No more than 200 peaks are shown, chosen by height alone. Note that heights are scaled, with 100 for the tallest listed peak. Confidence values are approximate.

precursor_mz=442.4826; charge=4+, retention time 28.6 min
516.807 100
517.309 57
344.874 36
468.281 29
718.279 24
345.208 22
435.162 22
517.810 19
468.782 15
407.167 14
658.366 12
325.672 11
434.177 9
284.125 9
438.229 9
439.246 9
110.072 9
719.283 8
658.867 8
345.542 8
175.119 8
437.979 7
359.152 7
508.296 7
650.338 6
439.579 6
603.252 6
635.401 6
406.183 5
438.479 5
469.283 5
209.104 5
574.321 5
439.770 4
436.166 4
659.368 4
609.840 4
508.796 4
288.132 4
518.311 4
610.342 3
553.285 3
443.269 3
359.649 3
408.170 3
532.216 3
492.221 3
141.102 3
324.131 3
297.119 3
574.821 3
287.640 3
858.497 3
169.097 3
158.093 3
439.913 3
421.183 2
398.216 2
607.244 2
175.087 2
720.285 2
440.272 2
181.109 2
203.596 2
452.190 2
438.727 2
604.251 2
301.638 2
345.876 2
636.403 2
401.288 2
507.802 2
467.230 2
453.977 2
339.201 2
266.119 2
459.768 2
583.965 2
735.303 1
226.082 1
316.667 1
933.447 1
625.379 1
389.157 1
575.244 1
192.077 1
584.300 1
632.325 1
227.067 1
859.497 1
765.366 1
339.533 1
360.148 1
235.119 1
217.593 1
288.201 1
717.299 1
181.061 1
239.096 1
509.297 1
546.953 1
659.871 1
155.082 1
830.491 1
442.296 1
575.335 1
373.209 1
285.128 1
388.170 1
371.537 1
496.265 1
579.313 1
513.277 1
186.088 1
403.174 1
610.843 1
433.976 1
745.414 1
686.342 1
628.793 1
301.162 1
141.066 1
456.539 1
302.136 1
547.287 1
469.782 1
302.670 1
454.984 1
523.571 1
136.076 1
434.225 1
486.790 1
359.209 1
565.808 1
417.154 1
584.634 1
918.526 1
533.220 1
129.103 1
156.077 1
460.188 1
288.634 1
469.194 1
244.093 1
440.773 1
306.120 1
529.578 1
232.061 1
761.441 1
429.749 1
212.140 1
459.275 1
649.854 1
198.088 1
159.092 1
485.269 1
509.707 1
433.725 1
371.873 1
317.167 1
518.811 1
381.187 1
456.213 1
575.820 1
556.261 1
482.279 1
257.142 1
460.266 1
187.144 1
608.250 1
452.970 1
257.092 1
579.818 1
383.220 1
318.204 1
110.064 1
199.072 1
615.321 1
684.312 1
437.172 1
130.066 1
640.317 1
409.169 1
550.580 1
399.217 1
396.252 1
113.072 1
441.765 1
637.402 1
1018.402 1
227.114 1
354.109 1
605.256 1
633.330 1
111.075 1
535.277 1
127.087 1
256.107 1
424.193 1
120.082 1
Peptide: QDAHPADPGSRPHLIR
Posterior probability: 0.99
Formula: C75H119N27O23
Share of listed intensity explained: 81%
Protein match: Myelin basic protein (MBP, P02686)
Location: 78-93
Neutral mass: 1765.901 Da
Residues the ladder does not order: A3-H4, P12-H13
Matched peaks: [(516.807, "y9++"), (517.309, "y9++ M+1"), (344.874, "y9+++"), (468.281, "y8++"), (718.279, "b7-NH3"), (345.208, "y9+++ M+1"), (435.162, "b4-NH3"), (517.810, "y9++ M+2"), (468.782, "y8++ M+1"), (658.366, "y12++"), (434.177, "b4-H2O"), (284.125, "int. PAD"), (438.229, "prec-NH3++++"), (439.246, "y12+++"), (110.072, "imm H"), (719.283, "b7-NH3 M+1"), (658.867, "y12++ M+1"), (345.542, "y9+++ M+2"), (175.119, "y1"), (437.979, "prec-H2O++++"), (359.152, "b7-H2O++"), (508.296, "y9-NH3++"), (439.579, "y12+++ M+1"), (603.252, "b6-NH3"), (635.401, "y5"), (438.479, "prec-NH3++++ M+1"), (469.283, "y8++ M+2"), (209.104, "int. AH"), (574.321, "y10++"), (439.770, "y7++"), (436.166, "b4-NH3 M+1"), (659.368, "y12++ M+2"), (609.840, "y11++"), (508.796, "y9-NH3++ M+1"), (518.311, "y9++ M+3"), (610.342, "y11++ M+1"), (532.216, "b5-NH3"), (141.102, "int. PA-CO"), (324.131, "int. DAH"), (297.119, "b3-H2O"), (574.821, "y10++ M+1"), (169.097, "int. PA"), (158.093, "y1-NH3"), (439.913, "y12+++ M+2"), (421.183, "int. DAHP"), (398.216, "int. PGSR"), (720.285, "b7-NH3 M+2"), (440.272, "y7++ M+1"), (181.109, "int. AH-CO"), (452.190, "b4"), (438.727, "prec-NH3++++ M+2"), (604.251, "b6-NH3 M+1"), (301.638, "b6-H2O++"), (345.876, "y9+++ M+3"), (636.403, "y5 M+1"), (401.288, "y3"), (507.802, "y9-H2O++"), (266.119, "b5-H2O++"), (459.768, "y8-NH3++"), (735.303, "b7"), (226.082, "b2-H2O"), (632.325, "int. PGSRPH"), (227.067, "b2-NH3"), (235.119, "int. HP"), (217.593, "b4-H2O++"), (288.201, "y2"), (717.299, "b7-H2O"), (509.297, "y9-NH3++ M+2"), (546.953, "y15+++"), (659.871, "y12++ M+3"), (155.082, "int. PG"), (285.128, "int. PAD M+1"), (610.843, "y11++ M+2"), (301.162, "int. GSR"), (547.287, "y15+++ M+1"), (469.782, "y8++ M+3"), (565.808, "y10-NH3++"), (918.526, "y8-NH3"), (533.220, "b5-NH3 M+1"), (244.093, "b2"), (440.773, "y7++ M+2"), (459.275, "y8-H2O++"), (649.854, "y12-NH3++"), (456.213, "b13+++"), (460.266, "y8-NH3++ M+1"), (383.220, "y10+++"), (318.204, "y5++"), (437.172, "b4-NH3 M+2"), (399.217, "int. PGSR M+1"), (396.252, "y6++"), (637.402, "y5 M+2"), (605.256, "b6-NH3 M+2"), (633.330, "int. PGSRPH M+1"), (111.075, "imm H M+1"), (127.087, "int. PG-CO"), (424.193, "a4")]

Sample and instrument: Taxon: Homo sapiens. Ions fragmented via HCD.